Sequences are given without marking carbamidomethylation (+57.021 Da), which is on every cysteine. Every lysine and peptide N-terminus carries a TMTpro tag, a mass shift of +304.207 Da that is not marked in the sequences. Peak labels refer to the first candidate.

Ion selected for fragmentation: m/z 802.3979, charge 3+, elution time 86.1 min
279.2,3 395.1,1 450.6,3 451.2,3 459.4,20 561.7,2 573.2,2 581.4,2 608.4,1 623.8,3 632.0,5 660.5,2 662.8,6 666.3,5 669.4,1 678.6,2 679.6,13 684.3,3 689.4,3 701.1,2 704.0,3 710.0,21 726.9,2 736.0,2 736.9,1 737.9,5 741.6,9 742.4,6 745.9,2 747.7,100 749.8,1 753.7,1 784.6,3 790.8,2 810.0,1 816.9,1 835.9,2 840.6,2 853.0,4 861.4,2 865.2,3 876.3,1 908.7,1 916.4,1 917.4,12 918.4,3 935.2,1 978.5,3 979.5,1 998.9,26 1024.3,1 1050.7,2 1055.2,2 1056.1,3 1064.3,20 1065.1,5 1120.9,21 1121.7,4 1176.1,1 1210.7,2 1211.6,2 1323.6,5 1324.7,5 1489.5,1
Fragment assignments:
- 279.2: y2 +IF
- 573.2: y4 +YM
- 917.4: b6
- 459.4: b6^2+
- 632.0: b9^2+ +PFT
- 745.9: b11^2+ +LD
- 853.0: b13^2+ +DV
- 998.9: b15^2+ +QY
- 1064.3: b16^2+ +M
- 1120.9: b17^2+ +I
- 747.7: b17^3+
- 684.3: y5-NH3
- 679.6: b10-H2O^2+
- 918.4: b6 isotope
Possible peptides:
- QAGNNQPFTLDDVQYMIF, fairly confident
Mods: only the fixed ones
Precursor mass error: +1.0 ppm
Intensity explained: 61%
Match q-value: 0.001
Taxon: Mus musculus
Measured neutral mass: 2404.172 Da

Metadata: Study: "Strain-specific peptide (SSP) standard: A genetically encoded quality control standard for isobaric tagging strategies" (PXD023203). The sample was taken from Mus musculus. Sample details: material: liver; mixed channels: liver from 8 mouse strains (129S1/SvImJ, A/J, C57BL/6J, CAST/EiJ, NOD/ShiLtJ, NZO/HlLtJ, PWK/PhJ, WSB/EiJ). Enzyme: trypsin. The instrument in this experiment was Orbitrap Eclipse; ions were fragmented by CID. Expect fragment mass errors of up to 0.5 m/z.